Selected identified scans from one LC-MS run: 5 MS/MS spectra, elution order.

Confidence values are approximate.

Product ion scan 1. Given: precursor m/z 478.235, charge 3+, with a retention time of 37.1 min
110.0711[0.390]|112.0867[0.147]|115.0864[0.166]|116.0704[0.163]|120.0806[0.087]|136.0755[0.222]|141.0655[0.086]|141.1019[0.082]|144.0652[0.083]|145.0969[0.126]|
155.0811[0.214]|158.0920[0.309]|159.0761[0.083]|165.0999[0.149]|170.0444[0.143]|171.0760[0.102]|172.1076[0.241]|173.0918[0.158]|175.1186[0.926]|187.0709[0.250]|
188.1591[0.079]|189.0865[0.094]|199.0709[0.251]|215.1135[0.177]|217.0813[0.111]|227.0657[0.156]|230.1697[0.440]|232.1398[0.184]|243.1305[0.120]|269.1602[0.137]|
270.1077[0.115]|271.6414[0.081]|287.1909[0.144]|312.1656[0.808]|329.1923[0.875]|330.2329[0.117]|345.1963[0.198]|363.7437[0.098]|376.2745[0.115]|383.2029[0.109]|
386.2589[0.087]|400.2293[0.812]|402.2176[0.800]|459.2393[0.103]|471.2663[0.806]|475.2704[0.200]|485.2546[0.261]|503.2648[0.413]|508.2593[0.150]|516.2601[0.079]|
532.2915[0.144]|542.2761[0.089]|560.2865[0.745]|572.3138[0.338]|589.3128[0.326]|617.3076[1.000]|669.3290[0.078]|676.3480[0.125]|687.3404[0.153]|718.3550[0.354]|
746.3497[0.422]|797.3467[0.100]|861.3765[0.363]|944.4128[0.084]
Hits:
#1 (tmt)-GDTGGEDTAAPGR | secure, 99%
Modifications: a TMT 6/10/11-plex tag on the N-terminus | Intensity explained: 79% | Observed mass: 1431.683 Da
Ions assigned:
110.0711[0.390] ?|112.0867[0.147] imm R-NH3|115.0864[0.166] ?|116.0704[0.163] ?|120.0806[0.087] ?|136.0755[0.222] ?|141.0655[0.086] int. TG-H2O|141.1019[0.082] ?|144.0652[0.083] ?|145.0969[0.126] int. TA-CO|
155.0811[0.214] int. PG|158.0920[0.309] y_1-NH3|159.0761[0.083] int. TG|165.0999[0.149] y_3^2|170.0444[0.143] ?|171.0760[0.102] ?|172.1076[0.241] ?|173.0918[0.158] int. TA|175.1186[0.926] y_1|187.0709[0.250] int. GE|
188.1591[0.079] ?|189.0865[0.094] int. DT-CO|199.0709[0.251] int. DT-H2O|215.1135[0.177] y_2-NH3|217.0813[0.111] int. DT|227.0657[0.156] ?|230.1697[0.440] tag ion|232.1398[0.184] y_2|243.1305[0.120] ?|269.1602[0.137] ?|
270.1077[0.115] ?|271.6414[0.081] ?|287.1909[0.144] b_1|312.1656[0.808] y_3-NH3|329.1923[0.875] y_3|330.2329[0.117] ?|345.1963[0.198] ?|363.7437[0.098] ?|376.2745[0.115] ?|383.2029[0.109] y_4-NH3|
386.2589[0.087] ?|400.2293[0.812] y_4|402.2176[0.800] b_2|459.2393[0.103] ?|471.2663[0.806] y_5|475.2704[0.200] a_3|485.2546[0.261] b_3-H2O|503.2648[0.413] b_3|508.2593[0.150] ?|516.2601[0.079] ?|
532.2915[0.144] a_4|542.2761[0.089] b_4-H2O|560.2865[0.745] b_4|572.3138[0.338] y_6|589.3128[0.326] a_5|617.3076[1.000] b_5|669.3290[0.078] y_7-H2O|676.3480[0.125] ?|687.3404[0.153] y_7|718.3550[0.354] a_6|
746.3497[0.422] b_6|797.3467[0.100] ?|861.3765[0.363] b_7|944.4128[0.084] b_8-H2O

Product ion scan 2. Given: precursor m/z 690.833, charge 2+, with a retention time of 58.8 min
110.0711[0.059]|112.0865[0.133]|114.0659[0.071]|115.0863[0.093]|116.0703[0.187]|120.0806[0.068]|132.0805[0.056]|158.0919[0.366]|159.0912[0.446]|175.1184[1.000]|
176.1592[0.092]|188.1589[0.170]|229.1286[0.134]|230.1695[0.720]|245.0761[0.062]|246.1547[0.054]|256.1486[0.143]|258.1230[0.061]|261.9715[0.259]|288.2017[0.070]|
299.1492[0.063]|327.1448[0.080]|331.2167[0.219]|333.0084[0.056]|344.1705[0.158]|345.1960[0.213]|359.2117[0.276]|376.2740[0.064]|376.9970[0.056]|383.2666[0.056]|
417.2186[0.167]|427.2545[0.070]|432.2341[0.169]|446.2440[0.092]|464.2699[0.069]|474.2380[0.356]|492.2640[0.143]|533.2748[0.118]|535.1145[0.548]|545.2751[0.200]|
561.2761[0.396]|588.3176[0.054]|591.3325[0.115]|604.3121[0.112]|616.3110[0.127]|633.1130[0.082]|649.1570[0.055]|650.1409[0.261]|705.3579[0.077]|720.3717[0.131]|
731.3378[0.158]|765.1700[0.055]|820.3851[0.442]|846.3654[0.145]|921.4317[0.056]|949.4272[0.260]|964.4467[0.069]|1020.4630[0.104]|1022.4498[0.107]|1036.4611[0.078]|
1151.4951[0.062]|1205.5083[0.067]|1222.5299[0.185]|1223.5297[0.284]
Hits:
#1 (tmt)-ESSATDEAWR | secure, 99%
Modifications: a TMT 6/10/11-plex tag on the N-terminus | Intensity explained: 48% | Observed mass: 1379.651 Da
Ions assigned:
110.0711[0.059] ?|112.0865[0.133] imm R-NH3|114.0659[0.071] ?|115.0863[0.093] ?|116.0703[0.187] ?|120.0806[0.068] ?|132.0805[0.056] ?|158.0919[0.366] y_1-NH3|159.0912[0.446] imm W|175.1184[1.000] y_1|
176.1592[0.092] ?|188.1589[0.170] ?|229.1286[0.134] ?|230.1695[0.720] tag ion|245.0761[0.062] ?|246.1547[0.054] ?|256.1486[0.143] ?|258.1230[0.061] ?|261.9715[0.259] ?|288.2017[0.070] ?|
299.1492[0.063] ?|327.1448[0.080] ?|331.2167[0.219] a_1|333.0084[0.056] ?|344.1705[0.158] y_2-NH3|345.1960[0.213] ?|359.2117[0.276] b_1|376.2740[0.064] ?|376.9970[0.056] ?|383.2666[0.056] ?|
417.2186[0.167] ?|427.2545[0.070] ?|432.2341[0.169] y_3|446.2440[0.092] b_2|464.2699[0.069] ?|474.2380[0.356] ?|492.2640[0.143] ?|533.2748[0.118] b_3|535.1145[0.548] ?|545.2751[0.200] ?|
561.2761[0.396] y_4|588.3176[0.054] ?|591.3325[0.115] ?|604.3121[0.112] b_4|616.3110[0.127] ?|633.1130[0.082] ?|649.1570[0.055] ?|650.1409[0.261] ?|705.3579[0.077] b_5|720.3717[0.131] ?|
731.3378[0.158] ?|765.1700[0.055] ?|820.3851[0.442] b_6|846.3654[0.145] ?|921.4317[0.056] a_7|949.4272[0.260] b_7|964.4467[0.069] ?|1020.4630[0.104] b_8|1022.4498[0.107] y_9|1036.4611[0.078] ?|
1151.4951[0.062] ?|1205.5083[0.067] ?|1222.5299[0.185] ?|1223.5297[0.284] ?

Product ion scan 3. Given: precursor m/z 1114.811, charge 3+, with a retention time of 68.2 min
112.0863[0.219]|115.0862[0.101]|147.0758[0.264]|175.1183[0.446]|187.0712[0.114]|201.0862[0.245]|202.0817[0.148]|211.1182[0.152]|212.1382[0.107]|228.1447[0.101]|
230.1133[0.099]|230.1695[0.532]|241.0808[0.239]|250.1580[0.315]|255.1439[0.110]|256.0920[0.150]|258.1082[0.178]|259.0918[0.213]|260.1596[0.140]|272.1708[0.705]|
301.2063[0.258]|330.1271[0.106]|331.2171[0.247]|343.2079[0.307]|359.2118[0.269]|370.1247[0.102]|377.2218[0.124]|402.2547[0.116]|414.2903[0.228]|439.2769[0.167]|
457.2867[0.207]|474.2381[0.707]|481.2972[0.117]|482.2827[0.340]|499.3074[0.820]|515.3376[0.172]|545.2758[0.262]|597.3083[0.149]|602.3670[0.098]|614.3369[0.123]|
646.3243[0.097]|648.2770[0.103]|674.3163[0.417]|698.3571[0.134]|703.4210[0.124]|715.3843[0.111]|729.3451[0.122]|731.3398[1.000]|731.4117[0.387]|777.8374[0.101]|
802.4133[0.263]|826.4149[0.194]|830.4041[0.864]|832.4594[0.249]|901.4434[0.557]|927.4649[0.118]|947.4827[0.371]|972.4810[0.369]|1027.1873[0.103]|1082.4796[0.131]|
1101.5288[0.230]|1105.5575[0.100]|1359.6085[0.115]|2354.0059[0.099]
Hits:
#1 (tmt)-EDAEGVAAEEEQEGDS(ph)GEQETGATDARPR | probable, 90%
#2 (tmt)-EDAEGVAAEEEQEGDSGEQET(ph)GATDARPR | outside chance, 10%
Same sequence; the site is what is uncertain.
Modifications: a TMT 6/10/11-plex tag on the N-terminus and phosphorylation on S16 | Intensity explained: 70% | Observed mass: 3341.411 Da
Ions assigned (best match):
112.0863[0.219] imm R-NH3|115.0862[0.101] ?|147.0758[0.264] ?|175.1183[0.446] y_1|187.0712[0.114] int. DA|201.0862[0.245] int. AE|202.0817[0.148] ?|211.1182[0.152] ?|212.1382[0.107] ?|228.1447[0.101] int. AR|
230.1133[0.099] int. TGA|230.1695[0.532] tag ion|241.0808[0.239] int. EE-H2O|250.1580[0.315] y_4^2|255.1439[0.110] y_2-NH3|256.0920[0.150] ?|258.1082[0.178] int. EQ|259.0918[0.213] int. EE|260.1596[0.140] ?|272.1708[0.705] y_2|
301.2063[0.258] ?|330.1271[0.106] int. AEE|331.2171[0.247] a_1|343.2079[0.307] ?|359.2118[0.269] b_1|370.1247[0.102] ?|377.2218[0.124] ?|402.2547[0.116] ?|414.2903[0.228] ?|439.2769[0.167] ?|
457.2867[0.207] ?|474.2381[0.707] b_2|481.2972[0.117] y_4-H2O|482.2827[0.340] y_4-NH3|499.3074[0.820] y_4|515.3376[0.172] ?|545.2758[0.262] b_3|597.3083[0.149] y_5-NH3|602.3670[0.098] ?|614.3369[0.123] y_5|
646.3243[0.097] a_4|648.2770[0.103] ?|674.3163[0.417] b_4|698.3571[0.134] y_6-NH3|703.4210[0.124] ?|715.3843[0.111] y_6|729.3451[0.122] ?|731.3398[1.000] b_5|731.4117[0.387] ?|777.8374[0.101] ?|
802.4133[0.263] a_6|826.4149[0.194] y_8-NH3|830.4041[0.864] b_6|832.4594[0.249] ?|901.4434[0.557] b_7|927.4649[0.118] y_9-NH3|947.4827[0.371] ?|972.4810[0.369] b_8|1027.1873[0.103] ?|1082.4796[0.131] ?|
1101.5288[0.230] b_9|1105.5575[0.100] ?|1359.6085[0.115] b_11|2354.0059[0.099] ?

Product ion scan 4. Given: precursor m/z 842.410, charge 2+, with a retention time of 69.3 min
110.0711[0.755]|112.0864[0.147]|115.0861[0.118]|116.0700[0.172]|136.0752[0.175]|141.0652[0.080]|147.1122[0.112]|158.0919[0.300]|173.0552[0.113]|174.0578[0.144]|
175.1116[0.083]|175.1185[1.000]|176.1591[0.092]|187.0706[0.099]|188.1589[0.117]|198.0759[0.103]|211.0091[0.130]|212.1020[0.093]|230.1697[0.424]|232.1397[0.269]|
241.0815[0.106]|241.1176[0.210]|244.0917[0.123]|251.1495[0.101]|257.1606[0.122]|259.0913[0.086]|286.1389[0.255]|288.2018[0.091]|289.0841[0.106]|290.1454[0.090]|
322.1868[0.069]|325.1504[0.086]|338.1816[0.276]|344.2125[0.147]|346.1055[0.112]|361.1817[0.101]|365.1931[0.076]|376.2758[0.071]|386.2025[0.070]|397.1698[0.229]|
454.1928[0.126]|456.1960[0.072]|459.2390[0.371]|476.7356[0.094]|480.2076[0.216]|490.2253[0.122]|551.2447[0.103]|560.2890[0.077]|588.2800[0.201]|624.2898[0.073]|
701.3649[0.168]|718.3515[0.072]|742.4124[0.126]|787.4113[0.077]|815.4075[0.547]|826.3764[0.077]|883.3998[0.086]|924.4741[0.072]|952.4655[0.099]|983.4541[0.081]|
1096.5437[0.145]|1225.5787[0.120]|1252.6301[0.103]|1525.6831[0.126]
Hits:
#1 (tmt)-NDELNHLEEEGR | secure, 99%
Modifications: a TMT 6/10/11-plex tag on the N-terminus | Intensity explained: 56% | Observed mass: 1682.805 Da
Ions assigned:
110.0711[0.755] imm H|112.0864[0.147] imm R-NH3|115.0861[0.118] ?|116.0700[0.172] ?|136.0752[0.175] ?|141.0652[0.080] ?|147.1122[0.112] ?|158.0919[0.300] y_1-NH3|173.0552[0.113] ?|174.0578[0.144] ?|
175.1116[0.083] ?|175.1185[1.000] y_1|176.1591[0.092] ?|187.0706[0.099] int. EG|188.1589[0.117] ?|198.0759[0.103] ?|211.0091[0.130] ?|212.1020[0.093] ?|230.1697[0.424] tag ion|232.1397[0.269] y_2|
241.0815[0.106] int. EE-H2O|241.1176[0.210] ?|244.0917[0.123] ?|251.1495[0.101] int. HL|257.1606[0.122] ?|259.0913[0.086] int. EE|286.1389[0.255] ?|288.2018[0.091] ?|289.0841[0.106] ?|290.1454[0.090] ?|
322.1868[0.069] ?|325.1504[0.086] ?|338.1816[0.276] ?|344.2125[0.147] b_1|346.1055[0.112] ?|361.1817[0.101] y_3|365.1931[0.076] int. LNH|376.2758[0.071] ?|386.2025[0.070] ?|397.1698[0.229] ?|
454.1928[0.126] ?|456.1960[0.072] ?|459.2390[0.371] b_2|476.7356[0.094] b_6^2|480.2076[0.216] ?|490.2253[0.122] y_4|551.2447[0.103] ?|560.2890[0.077] a_3|588.2800[0.201] b_3|624.2898[0.073] ?|
701.3649[0.168] b_4|718.3515[0.072] ?|742.4124[0.126] ?|787.4113[0.077] a_5|815.4075[0.547] b_5|826.3764[0.077] ?|883.3998[0.086] ?|924.4741[0.072] a_6|952.4655[0.099] b_6|983.4541[0.081] y_8|
1096.5437[0.145] y_9|1225.5787[0.120] y_10|1252.6301[0.103] ?|1525.6831[0.126] ?

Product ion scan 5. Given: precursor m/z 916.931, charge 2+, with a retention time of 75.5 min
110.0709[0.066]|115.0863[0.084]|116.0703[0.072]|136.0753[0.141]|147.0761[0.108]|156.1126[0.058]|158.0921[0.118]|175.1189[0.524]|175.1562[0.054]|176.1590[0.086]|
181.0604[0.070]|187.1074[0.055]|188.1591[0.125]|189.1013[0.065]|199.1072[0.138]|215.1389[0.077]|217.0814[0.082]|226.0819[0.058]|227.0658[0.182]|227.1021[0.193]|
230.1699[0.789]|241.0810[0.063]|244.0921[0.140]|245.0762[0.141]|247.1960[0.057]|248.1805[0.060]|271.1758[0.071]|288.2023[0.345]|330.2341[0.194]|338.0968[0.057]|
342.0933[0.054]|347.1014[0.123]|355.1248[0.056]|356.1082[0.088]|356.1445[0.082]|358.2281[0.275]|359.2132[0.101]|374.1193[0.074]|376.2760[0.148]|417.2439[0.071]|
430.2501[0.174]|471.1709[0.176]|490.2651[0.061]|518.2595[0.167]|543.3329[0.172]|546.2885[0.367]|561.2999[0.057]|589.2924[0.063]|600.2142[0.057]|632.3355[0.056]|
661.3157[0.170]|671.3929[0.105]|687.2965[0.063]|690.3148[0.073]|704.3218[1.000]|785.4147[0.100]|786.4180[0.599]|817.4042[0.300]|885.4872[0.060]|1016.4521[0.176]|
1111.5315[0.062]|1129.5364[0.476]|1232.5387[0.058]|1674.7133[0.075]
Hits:
#1 (tmt)-QC(cam)ADLPEEDEELR | secure, 99%
Modifications: a TMT 6/10/11-plex tag on the N-terminus and carbamidomethylation on C2 | Intensity explained: 67% | Observed mass: 1831.847 Da
Ions assigned:
110.0709[0.066] ?|115.0863[0.084] ?|116.0703[0.072] ?|136.0753[0.141] ?|147.0761[0.108] ?|156.1126[0.058] ?|158.0921[0.118] y_1-NH3|175.1189[0.524] y_1|175.1562[0.054] ?|176.1590[0.086] ?|
181.0604[0.070] ?|187.1074[0.055] ?|188.1591[0.125] ?|189.1013[0.065] ?|199.1072[0.138] int. PE-CO|215.1389[0.077] ?|217.0814[0.082] int. ED-CO|226.0819[0.058] ?|227.0658[0.182] int. ED-H2O|227.1021[0.193] int. PE|
230.1699[0.789] tag ion|241.0810[0.063] ?|244.0921[0.140] ?|245.0762[0.141] int. ED|247.1960[0.057] ?|248.1805[0.060] ?|271.1758[0.071] y_2-NH3|288.2023[0.345] y_2|330.2341[0.194] a_1|338.0968[0.057] ?|
342.0933[0.054] ?|347.1014[0.123] int. C(cam)AD|355.1248[0.056] ?|356.1082[0.088] int. EED-H2O|356.1445[0.082] int. PEE|358.2281[0.275] b_1|359.2132[0.101] ?|374.1193[0.074] int. EED|376.2760[0.148] ?|417.2439[0.071] y_3|
430.2501[0.174] ?|471.1709[0.176] int. PEED|490.2651[0.061] a_2|518.2595[0.167] b_2|543.3329[0.172] ?|546.2885[0.367] y_4|561.2999[0.057] a_3|589.2924[0.063] b_3|600.2142[0.057] int. PEEDE|632.3355[0.056] ?|
661.3157[0.170] y_5|671.3929[0.105] ?|687.2965[0.063] b_4-NH3|690.3148[0.073] ?|704.3218[1.000] b_4|785.4147[0.100] ?|786.4180[0.599] ?|817.4042[0.300] b_5|885.4872[0.060] ?|1016.4521[0.176] y_8|
1111.5315[0.062] y_9-H2O|1129.5364[0.476] y_9|1232.5387[0.058] ?|1674.7133[0.075] ?

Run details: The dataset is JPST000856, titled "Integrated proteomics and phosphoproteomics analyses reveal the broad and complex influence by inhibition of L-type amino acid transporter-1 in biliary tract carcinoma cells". The biological source of the sample is Homo sapiens. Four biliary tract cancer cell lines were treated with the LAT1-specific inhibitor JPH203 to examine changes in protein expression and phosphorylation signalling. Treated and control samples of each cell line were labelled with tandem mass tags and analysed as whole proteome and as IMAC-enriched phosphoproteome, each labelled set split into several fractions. Cells treated with JPH203 for 1 day; proteins digested, TMT-labelled, phosphopeptides enriched by immobilized metal affinity chromatography (IMAC) or whole proteome analysed; fractionated; LC-MS/MS on Q Exactive with MS2-based TMT quantitation. The sample: strain: KKU-100; material: biliary tract cancer cells; extract: whole proteome. The proteins were cleaved with trypsin. The mass spectrometer was Q Exactive.